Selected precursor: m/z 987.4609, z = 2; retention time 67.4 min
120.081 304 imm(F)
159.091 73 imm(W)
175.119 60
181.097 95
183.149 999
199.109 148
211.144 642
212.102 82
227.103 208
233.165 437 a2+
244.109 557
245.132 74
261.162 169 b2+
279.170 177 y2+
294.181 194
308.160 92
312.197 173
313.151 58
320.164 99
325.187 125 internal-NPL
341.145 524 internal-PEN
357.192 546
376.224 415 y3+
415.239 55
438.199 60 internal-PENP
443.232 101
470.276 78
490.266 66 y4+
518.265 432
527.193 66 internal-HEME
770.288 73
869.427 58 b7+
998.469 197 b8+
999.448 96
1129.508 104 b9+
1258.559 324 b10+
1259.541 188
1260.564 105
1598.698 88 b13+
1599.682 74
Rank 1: FILDGWHEMEPENPLF
Confidence in the match: firm, 99%
Monoisotopic mass: 1972.9029 Da; Precursor mass error: +2.2 ppm; Matched intensity: 38%; Source protein: Hydroxyacyl-coenzyme A dehydrogenase, mitochondrial (Hadh, Q61425); Neutral mass: 1972.907 Da; Termini: one end was not made by the enzyme

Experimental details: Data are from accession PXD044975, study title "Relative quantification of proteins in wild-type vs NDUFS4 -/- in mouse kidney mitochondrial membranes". The origin of the sample is Mus musculus. Sample conditions: material: kidney mitochondrial membranes; genotype: Ndufs4 knockout (-/-); health: Leigh syndrome model; time: age 4-5 weeks. Proteins were subjected to digestion with trypsin. Mass spectrometer Q Exactive HF, fragmentation HCD.